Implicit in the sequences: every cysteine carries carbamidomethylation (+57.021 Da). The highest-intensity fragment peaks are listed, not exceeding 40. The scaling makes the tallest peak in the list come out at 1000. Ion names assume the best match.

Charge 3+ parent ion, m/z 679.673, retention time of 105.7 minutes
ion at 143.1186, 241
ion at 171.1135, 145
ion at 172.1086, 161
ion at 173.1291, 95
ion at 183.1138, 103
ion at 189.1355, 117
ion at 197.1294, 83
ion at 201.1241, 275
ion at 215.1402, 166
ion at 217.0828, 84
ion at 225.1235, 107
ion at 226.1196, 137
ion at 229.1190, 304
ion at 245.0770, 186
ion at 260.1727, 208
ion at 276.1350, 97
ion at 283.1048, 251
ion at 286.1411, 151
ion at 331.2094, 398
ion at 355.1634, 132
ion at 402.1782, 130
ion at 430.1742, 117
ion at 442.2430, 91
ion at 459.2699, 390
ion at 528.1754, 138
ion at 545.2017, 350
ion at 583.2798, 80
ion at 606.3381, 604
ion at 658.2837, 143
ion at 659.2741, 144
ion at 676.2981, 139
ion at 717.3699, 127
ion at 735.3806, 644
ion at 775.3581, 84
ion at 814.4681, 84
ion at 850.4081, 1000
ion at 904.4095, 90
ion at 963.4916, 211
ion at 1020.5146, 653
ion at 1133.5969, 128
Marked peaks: 189.1355: y1, 260.1727: y2, 331.2094: y3, 459.2699: y4, 606.3381: y5, 735.3806: y6, 850.4081: y7, 963.4916: y8, 1020.5146: y9, 1133.5969: y10, 676.2981: b6, 775.3581: b7, 904.4095: b8, 172.1086: y1-NH3, 442.2430: y4-NH3, 717.3699: y6-H2O, 283.1048: b3-H2O, 430.1742: b4-H2O, 545.2017: b5-H2O, 658.2837: b6-H2O, 659.2741: b6-NH3, 143.1186: LG-CO internal, 171.1135: LG internal, 201.1241: DL-CO internal, 217.0828: DE-CO internal, 229.1190: DL internal, 245.0770: DE internal, 276.1350: FQ internal, 286.1411: GLD internal
Best match: EGNFDLVELGLDEFQAAR(me), 90%
Modifications: methylation on R18; Formula: C90H137N23O31; Monoisotopic mass: 2035.9851 Da; Share of listed intensity explained: 86%; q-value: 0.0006; Source protein: Putative NAD(P) oxidoreductase, FAD-containing subunit (KsCSTR_29670, Q1Q5P1); Position in protein: 470-487; Protein's organism: Kuenenia stuttgartiensis

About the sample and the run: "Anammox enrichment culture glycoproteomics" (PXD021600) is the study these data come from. Species in the dataset: Candidatus Kuenenia stuttgartensis and Candidatus Brocadia sapporoensis. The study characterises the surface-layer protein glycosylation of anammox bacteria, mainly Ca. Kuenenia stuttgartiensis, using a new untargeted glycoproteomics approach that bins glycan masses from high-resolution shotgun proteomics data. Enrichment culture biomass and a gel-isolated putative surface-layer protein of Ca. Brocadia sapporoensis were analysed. Proteolysis: trypsin. The peptide ions were fragmented by HCD; the mass spectrometer was Q Exactive.